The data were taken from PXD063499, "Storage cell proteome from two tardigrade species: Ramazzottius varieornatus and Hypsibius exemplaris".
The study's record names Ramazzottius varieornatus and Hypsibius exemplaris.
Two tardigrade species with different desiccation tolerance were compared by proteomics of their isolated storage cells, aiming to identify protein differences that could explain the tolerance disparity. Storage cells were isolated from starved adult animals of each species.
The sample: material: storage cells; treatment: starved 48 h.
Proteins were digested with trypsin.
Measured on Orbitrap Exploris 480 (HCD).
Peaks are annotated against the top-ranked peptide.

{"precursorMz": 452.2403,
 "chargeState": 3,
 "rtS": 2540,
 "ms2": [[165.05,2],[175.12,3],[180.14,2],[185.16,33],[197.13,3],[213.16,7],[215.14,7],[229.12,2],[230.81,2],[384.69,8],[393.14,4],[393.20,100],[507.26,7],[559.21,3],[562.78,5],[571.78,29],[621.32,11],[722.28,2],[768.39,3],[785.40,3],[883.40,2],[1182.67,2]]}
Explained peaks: y1+ (175.12), a2+ (185.16), b2+ (213.16), VE internal (229.12), y7-NH3++ (384.69), y7++ (393.20), y9++ (507.26), y10-H2O++ (562.78), y10++ (571.78), y11++ (621.32), y7+ (785.40), y8-NH3+ (883.40)
Rank 1: LVEIDPENGGRR (highly likely, 90%)
PTMs: none
Chemical formula: C56H95N19O20
Calculated mass: 1353.7001 Da
Precursor error: -0.7 ppm
Matched intensity: 87%
Bond coverage: 5 of 11
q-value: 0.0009
From protein: 40S ribosomal protein S19 (BV898_12575, A0A1W0WD98)
Location: 112-123
Precursor neutral mass: 1353.699 Da